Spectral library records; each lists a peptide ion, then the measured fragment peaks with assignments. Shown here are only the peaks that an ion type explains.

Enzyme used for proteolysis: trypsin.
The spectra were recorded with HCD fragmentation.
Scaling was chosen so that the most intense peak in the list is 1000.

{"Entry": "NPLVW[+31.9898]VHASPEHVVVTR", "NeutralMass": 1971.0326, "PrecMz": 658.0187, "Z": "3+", "m_z": [1331.720,1330.714,1231.647,1094.591,1023.555,936.523,881.474,880.973,824.932,824.431,815.927,815.426,775.398,774.897,766.393,765.892,710.429,665.863,652.678,652.343,620.336,620.002,616.329,607.325,573.371,547.800,512.282,474.302,468.766,424.254,407.228,406.244,396.260,375.234,355.718,325.186,310.211,308.160,307.175,297.191,296.135,276.166,212.102,211.143,209.102,195.076,184.107,183.148,175.118], "rel": [75,72,131,305,456,478,113,73,213,143,199,170,106,95,549,467,85,155,102,67,170,95,613,85,111,58,73,175,86,340,158,41,122,83,81,1000,52,291,128,135,52,40,470,85,98,68,77,66,69], "label": ["y12 iso1","y12","y11","y10","y9","y8","y15^2 iso1","y15^2","y14^2 iso1","y14^2","y14-H2O^2 iso1","y14-H2O^2","y13^2 iso1","y13^2","y13-H2O^2 iso1","y13-H2O^2","y6","y12^2","precursor-NH3^3 iso1","precursor-NH3^3","y16^3 iso1","y16^3","y11^2","y11-H2O^2","y5","y10^2","y9^2","y4","y8^2","b4","b4-NH3","b4-H2O","a4","y3","y6^2","b3","internal-PLV","b3-NH3","b3-H2O","a3","internal-HAS","y2","b2","internal-PL","internal-HA","b2-NH3","a2","internal-PL-CO","y1"]}
Match confidence: very likely, 90%